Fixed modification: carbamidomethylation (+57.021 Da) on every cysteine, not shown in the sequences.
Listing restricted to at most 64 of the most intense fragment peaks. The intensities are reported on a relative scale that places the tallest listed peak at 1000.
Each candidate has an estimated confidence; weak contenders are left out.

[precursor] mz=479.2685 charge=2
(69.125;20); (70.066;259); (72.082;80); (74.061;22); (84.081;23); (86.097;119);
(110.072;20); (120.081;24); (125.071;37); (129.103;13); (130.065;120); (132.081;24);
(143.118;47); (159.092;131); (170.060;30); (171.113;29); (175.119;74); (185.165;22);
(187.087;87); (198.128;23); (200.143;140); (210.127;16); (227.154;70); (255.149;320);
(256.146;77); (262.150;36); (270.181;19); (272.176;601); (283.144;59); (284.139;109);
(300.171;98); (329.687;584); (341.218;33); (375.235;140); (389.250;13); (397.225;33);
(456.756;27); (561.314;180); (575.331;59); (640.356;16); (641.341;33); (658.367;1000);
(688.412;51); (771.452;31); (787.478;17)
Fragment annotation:
175.119 y1+ +R
262.150 y2+ +S
375.235 y3+ +L
561.314 y4+ +W
658.367 y5+ +P
329.687 y5++
771.452 y6+ +L
300.171 b2+ +WL
397.225 b3+ +P
640.356 y5-H2O+
641.341 y5-NH3+
272.176 a2+
256.146 int PW-CO
284.139 int PW
70.066 P immonium
86.097 L/I immonium
159.092 W immonium
Call: WLPWLSR
Probability correct: 99%
Other contenders: nothing close
Mods: none | Precursor error: -0.8 ppm | Intensity explained: 71% | Backbone bonds with an ion: 6 of 6 | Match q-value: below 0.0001 | Source protein: Histidinol-phosphate aminotransferase (hisC, A0ABX6EKD6) | Residues: 279-285 | Neutral mass: 956.522 Da

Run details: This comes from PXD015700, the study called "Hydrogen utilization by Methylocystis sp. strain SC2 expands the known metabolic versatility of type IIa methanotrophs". Organism(s): Methylocystis hydrogenophila. Sample conditions: strain: SC2; material: cells. The peptides result from digestion with trypsin. Recorded on Q Exactive.